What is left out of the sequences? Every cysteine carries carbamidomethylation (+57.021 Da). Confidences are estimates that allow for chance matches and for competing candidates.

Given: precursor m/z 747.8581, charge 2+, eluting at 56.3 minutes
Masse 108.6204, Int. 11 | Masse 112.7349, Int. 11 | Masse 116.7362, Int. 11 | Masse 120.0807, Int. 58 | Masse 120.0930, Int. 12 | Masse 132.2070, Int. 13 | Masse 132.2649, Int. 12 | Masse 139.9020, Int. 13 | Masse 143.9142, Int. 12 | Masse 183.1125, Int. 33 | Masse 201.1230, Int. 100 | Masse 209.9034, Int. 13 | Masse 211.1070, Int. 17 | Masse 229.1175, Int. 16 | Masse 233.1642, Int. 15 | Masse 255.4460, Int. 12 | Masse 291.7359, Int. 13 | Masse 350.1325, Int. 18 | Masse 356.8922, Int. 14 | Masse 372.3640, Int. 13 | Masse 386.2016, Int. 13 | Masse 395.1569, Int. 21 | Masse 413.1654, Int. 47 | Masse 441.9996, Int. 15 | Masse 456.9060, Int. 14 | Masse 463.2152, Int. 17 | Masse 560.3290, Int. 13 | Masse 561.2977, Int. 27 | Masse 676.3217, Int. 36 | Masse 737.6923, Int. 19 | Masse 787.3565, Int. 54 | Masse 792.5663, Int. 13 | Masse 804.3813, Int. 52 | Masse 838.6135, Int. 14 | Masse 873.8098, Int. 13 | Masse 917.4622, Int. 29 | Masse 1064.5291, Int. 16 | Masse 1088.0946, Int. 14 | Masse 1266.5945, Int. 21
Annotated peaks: 120.0807 imm(F); 201.1230 a2; 211.1070 b2-H2O; 229.1175 b2; 350.1325 internal SDF; 386.2016 y3-NH3; 413.1654 b4-H2O; 463.2152 internal SDFI; 561.2977 y5; 676.3217 y6; 787.3565 y7-NH3; 804.3813 y7; 917.4622 y8; 1064.5291 y9; 1266.5945 y11
Sequences that fit:
1) EVSDFIQDSAQQK, probability 99%
Mods: none | Elemental formula: C63H99N17O25 | Precursor mass error: +1.2 ppm | Share of listed intensity explained: 60% | Backbone bonds with an ion: 6 of 12 | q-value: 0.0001 | Protein: Sperm-associated antigen 7 homolog (SPAG7, A0A671YT78) | Position in protein: 55-67 | Species: Sparus aurata | Neutral mass: 1493.702 Da | Order not shown by the fragments: E1-V2, S3-D4, S9-K13

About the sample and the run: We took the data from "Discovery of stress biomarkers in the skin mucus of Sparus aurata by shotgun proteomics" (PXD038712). The sample under study is from Sparus aurata. Recorded for this sample: material: skin mucus; treatment: hypoxia. The proteins were cleaved with trypsin. Data acquired on Q Exactive.